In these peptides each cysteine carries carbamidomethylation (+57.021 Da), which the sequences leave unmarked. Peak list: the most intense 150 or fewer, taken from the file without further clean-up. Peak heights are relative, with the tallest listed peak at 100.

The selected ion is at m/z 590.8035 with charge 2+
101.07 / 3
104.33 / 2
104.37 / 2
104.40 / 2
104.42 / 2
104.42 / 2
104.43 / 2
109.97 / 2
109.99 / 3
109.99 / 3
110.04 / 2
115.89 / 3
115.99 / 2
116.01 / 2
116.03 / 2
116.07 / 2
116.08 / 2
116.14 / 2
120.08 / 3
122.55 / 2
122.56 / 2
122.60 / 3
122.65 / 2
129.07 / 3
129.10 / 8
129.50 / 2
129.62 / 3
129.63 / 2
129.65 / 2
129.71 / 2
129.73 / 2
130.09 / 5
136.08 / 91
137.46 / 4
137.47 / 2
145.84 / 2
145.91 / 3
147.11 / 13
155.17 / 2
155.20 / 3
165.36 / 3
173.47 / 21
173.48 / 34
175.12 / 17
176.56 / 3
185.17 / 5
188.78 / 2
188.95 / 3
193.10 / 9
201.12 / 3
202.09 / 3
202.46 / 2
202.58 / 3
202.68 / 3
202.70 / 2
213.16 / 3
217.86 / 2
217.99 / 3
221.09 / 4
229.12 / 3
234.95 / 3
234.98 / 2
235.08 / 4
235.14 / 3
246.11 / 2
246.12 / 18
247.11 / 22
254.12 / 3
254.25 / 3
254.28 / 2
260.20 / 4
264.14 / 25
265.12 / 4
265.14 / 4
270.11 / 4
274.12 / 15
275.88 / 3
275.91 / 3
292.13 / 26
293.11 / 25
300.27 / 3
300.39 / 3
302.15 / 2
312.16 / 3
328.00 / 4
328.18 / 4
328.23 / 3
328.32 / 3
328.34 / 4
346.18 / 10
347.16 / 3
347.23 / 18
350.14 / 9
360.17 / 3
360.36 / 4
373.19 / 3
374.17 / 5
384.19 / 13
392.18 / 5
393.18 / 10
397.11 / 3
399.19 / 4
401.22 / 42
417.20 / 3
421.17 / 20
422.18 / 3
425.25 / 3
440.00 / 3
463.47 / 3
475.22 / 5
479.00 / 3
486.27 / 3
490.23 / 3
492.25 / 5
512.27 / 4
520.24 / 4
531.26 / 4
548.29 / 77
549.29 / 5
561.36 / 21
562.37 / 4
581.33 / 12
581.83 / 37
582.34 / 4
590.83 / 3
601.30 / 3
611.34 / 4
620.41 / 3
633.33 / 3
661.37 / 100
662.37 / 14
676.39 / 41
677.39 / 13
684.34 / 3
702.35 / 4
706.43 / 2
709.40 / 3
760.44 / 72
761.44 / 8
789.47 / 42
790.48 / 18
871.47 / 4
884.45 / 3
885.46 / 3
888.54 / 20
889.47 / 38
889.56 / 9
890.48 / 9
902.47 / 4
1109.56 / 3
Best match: AGYEVLFPER
Reliability: secure, 99%
Elemental formula: C55H81N13O16
Calculated mass: 1179.5924 Da
Precursor mass error: +0.0 ppm
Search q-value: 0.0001
Precursor neutral mass: 1179.592 Da
Residues the ladder does not order: P8-E9
Identified fragments: a2 at 101.07 | F immonium at 120.08 | b2 at 129.07 | Y immonium at 136.08 | y1 at 175.12 | int(VL-CO) at 185.17 | int(GY-CO) at 193.10 | int(EV-CO) at 201.12 | int(VL) at 213.16 | int(GY) at 221.09 | int(EV) at 229.12 | a3 at 264.14 | int(YE-CO) at 265.12 | a3 isotope at 265.14 | b3-H2O at 274.12 | b3 at 292.13 | int(YE) at 293.11 | int(GYE) at 350.14 | int(FPE) at 374.17 | y3-NH3 at 384.19 | int(YEV) at 392.18 | a4 at 393.18 | y3 at 401.22 | b4 at 421.17 | b4 isotope at 422.18 | a5 at 492.25 | b5 at 520.24 | y4-NH3 at 531.26 | y4 at 548.29 | y4 isotope at 549.29 | b6 at 633.33 | y5 at 661.37 | y5 isotope at 662.37 | y6 at 760.44 | y6 isotope at 761.44 | y7-H2O at 871.47 | y9 at 1109.56
Apparently also in the isolation window: QYVIDTLSIK (2+), giving y1 at 147.11 | y2 at 260.20 | y3 at 347.23 | y5 at 561.36 | y6 at 676.39 | y7 at 789.47 | y8 at 888.54

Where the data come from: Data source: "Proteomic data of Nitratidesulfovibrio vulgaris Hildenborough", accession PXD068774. Sample source (organism): Nitratidesulfovibrio vulgaris str. Hildenborough. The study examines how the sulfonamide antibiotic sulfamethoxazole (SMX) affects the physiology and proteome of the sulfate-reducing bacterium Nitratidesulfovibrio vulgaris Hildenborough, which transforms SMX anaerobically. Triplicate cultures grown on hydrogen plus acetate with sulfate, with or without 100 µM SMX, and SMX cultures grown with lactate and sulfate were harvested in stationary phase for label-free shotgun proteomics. The protein sample was treated with trypsin for digestion. Tandem mass spectra were obtained on Orbitrap Fusion by means of HCD fragmentation.